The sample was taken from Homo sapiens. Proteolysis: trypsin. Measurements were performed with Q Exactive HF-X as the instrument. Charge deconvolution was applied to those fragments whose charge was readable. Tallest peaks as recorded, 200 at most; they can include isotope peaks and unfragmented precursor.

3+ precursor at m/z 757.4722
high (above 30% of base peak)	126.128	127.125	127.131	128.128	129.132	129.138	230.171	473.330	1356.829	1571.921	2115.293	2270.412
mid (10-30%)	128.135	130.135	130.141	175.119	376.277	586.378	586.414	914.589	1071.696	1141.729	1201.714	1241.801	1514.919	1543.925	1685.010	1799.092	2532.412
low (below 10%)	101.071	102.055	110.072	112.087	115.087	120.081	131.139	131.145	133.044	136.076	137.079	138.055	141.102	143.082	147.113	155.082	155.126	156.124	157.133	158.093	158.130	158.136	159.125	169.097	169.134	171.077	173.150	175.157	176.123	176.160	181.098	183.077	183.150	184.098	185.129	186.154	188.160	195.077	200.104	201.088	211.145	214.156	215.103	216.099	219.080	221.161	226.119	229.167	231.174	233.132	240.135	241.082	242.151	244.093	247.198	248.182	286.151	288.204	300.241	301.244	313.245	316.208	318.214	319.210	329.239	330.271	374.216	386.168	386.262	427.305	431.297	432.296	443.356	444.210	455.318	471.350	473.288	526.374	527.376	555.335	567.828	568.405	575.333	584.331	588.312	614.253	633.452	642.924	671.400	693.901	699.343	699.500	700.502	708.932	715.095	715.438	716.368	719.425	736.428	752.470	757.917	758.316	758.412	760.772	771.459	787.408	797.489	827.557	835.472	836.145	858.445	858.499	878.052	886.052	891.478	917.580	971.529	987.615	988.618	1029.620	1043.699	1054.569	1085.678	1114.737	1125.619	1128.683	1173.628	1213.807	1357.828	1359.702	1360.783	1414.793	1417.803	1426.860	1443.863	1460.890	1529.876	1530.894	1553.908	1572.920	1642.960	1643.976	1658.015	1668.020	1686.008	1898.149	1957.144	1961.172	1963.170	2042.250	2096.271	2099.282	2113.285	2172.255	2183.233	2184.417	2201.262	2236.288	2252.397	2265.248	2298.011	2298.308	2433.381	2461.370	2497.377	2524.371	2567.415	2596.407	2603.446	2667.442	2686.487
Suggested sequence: K[TMT6plex]IDQK[TMT6plex]AVDSQILPK[TMT6plex]
Estimated confidence: 0.95
Other contenders: none
Mods: a TMT 6/10/11-plex tag on K1, a TMT 6/10/11-plex tag on K5 and a TMT 6/10/11-plex tag on K14
Mass error: -1.3 ppm
Explained intensity: 67%
Cleavages seen: 11 of 13
Source protein: Large ribosomal subunit protein eL6 (RPL6, Q02878)
Protein positions: 247-260
Precursor neutral mass: 2269.395 Da
Residues the ladder does not order: K1-I2, Q4-K5
Interpreted peaks: immonium Q at 101.071, tag reporter at 126.128, tag reporter at 127.125, tag reporter at 127.131, tag reporter at 128.128, tag reporter at 128.135, tag reporter at 129.132, tag reporter at 129.138, tag reporter at 130.135, tag reporter at 130.141, tag reporter at 131.139, tag reporter at 131.145, intact tag at 230.171, intact tag 13C at 231.174, a1 at 330.271, y1 at 376.277, a2 at 443.356, internal DSQI at 444.210, y2-H2O at 455.318, b2 at 471.350, y2 at 473.330, y3-H2O at 568.405, b3 at 586.378, y3 at 586.414, y4 at 699.500, y5 at 827.557, y6 at 914.589, y7 at 1029.620, a5 at 1043.699, b5 at 1071.696, y8 at 1128.683, a7 at 1213.807, b7 at 1241.801, b8 at 1356.829, b8 13C at 1357.828, b9 at 1443.863, a10 at 1543.925, b10-H2O at 1553.908, b10 at 1571.921, b10 13C at 1572.920, y11-NH3 at 1668.020, b11 at 1685.010, b11 13C at 1686.008, precursor at 2270.412